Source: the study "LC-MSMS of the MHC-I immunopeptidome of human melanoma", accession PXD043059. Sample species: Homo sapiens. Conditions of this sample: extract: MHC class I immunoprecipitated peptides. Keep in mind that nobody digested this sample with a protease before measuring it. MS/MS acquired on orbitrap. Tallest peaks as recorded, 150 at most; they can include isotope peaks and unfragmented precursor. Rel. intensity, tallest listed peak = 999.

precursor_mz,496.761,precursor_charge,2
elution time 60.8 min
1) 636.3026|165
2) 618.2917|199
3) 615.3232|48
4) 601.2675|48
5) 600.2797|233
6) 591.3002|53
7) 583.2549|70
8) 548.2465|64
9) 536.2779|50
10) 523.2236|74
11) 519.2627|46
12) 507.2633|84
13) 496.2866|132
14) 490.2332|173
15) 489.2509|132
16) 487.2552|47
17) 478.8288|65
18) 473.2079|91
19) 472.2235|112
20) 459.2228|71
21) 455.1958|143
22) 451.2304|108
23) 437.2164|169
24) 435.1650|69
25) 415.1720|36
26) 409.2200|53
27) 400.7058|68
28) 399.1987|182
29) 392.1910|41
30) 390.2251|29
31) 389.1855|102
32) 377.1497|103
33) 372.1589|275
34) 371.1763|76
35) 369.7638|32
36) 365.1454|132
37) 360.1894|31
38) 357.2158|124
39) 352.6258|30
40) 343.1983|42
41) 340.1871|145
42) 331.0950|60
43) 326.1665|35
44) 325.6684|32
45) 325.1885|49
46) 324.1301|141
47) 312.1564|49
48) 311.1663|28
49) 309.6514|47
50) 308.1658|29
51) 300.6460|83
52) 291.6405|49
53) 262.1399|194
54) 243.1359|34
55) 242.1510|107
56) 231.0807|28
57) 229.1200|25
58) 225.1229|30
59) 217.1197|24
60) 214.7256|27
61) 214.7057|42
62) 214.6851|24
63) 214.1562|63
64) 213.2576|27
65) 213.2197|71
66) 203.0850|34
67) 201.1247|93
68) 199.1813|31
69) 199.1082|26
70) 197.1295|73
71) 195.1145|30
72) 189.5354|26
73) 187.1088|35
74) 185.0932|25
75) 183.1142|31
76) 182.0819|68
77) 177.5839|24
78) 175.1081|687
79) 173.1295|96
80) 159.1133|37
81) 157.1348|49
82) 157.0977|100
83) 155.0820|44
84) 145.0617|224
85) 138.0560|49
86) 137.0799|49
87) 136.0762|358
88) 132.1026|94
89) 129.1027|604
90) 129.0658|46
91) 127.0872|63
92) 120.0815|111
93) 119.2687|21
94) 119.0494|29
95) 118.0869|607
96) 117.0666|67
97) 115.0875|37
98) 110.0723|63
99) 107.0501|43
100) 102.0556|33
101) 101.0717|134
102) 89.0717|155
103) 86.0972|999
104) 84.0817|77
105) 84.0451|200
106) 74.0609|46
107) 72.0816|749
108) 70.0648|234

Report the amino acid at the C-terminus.
That is valine (V).

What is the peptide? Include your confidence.
#1 QLM(ox)TQISGV, confident

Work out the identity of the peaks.
72.0816: Imm-V
74.0609: Imm-T
84.0451: Imm-Q-NH3
86.0972: Imm-L/I
101.0717: a1
117.0666: int SG-CO
118.0869: y1
145.0617: int SG
157.0977: y2-H2O
173.1295: int IS-CO
175.1081: y2
183.1142: int IS-H2O
201.1247: int IS
214.1562: a2
225.1229: b2-NH3
242.1510: b2
262.1399: y3
325.1885: b3-CH4SO
343.1983: int TQI
357.2158: y4-H2O
371.1763: b3-H2O
372.1589: b3-NH3
377.1497: int M(ox)TQ
389.1855: b3
472.2235: b4-H2O
473.2079: b4-NH3
490.2332: b4
600.2797: b5-H2O
601.2675: b5-NH3
618.2917: b5

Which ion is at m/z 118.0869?
Assignment for m/z 118.0869: y1, i.e. the last residue (V), charge 1+.

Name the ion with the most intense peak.
m/z 86.0972 corresponds to Imm-L/I, i.e. the immonium ion of leucine or isoleucine.